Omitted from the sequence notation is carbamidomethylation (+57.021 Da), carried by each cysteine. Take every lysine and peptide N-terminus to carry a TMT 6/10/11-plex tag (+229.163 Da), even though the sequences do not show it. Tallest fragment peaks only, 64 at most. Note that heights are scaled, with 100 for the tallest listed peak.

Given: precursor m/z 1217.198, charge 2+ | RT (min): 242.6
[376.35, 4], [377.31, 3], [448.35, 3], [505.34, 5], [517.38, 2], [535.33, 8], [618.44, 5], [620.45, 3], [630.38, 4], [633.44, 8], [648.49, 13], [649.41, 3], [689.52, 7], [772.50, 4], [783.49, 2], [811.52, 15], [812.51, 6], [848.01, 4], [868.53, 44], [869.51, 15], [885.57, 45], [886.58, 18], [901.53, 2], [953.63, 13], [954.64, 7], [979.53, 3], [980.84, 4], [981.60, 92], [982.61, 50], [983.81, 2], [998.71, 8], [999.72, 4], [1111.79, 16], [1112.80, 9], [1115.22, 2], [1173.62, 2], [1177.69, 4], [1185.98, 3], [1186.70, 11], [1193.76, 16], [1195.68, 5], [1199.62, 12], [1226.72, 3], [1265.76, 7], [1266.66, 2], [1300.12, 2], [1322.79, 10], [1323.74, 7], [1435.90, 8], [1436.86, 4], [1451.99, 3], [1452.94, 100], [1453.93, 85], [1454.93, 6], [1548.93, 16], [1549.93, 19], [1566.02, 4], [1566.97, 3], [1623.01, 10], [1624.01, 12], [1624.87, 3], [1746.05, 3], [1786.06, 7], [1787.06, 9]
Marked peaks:
y1 376.35
y2 505.34
y3 618.44
y4 689.52
y6 885.57
y7 998.71
y8 1111.79
y9 1226.72
y11 1452.94
y12 1566.02
y13 1623.01
y14 1786.06
b1 377.31
b2 448.35
b3 535.33
b4 648.49
b5 811.52
b6 868.53
b7 981.60
b10 1322.79
b12 1548.93
y7-H2O 980.84
b3-H2O 517.38
b4-H2O 630.38
a4 620.45
a7 953.63
b11 or y11-NH3 1435.90
b4 M+1 649.41
b5 M+1 812.51
b6 M+1 869.51
y6 M+1 886.58
b7 M+1 982.61
y7 M+1 999.72
y8 M+1 1112.80
b10 M+1 1323.74
y11 M+1 1453.93
b12 M+1 1549.93
y12 M+1 1566.97
y13 M+1 1624.01
y14 M+1 1787.06
Sequence: FASIYGIPEDIIPVAIEK
Estimated probability: 50%
Alternative assignments: FASLYGIPEDIIPVAIEK (50%)
I/L variants: identical fragment masses.

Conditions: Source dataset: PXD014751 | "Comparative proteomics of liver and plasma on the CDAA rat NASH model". Sampled organism(s): Rattus norvegicus. Protease used: trypsin. Setup: Orbitrap Fusion Lumos, CID. MS2 resolution: low (0.5 m/z tolerance).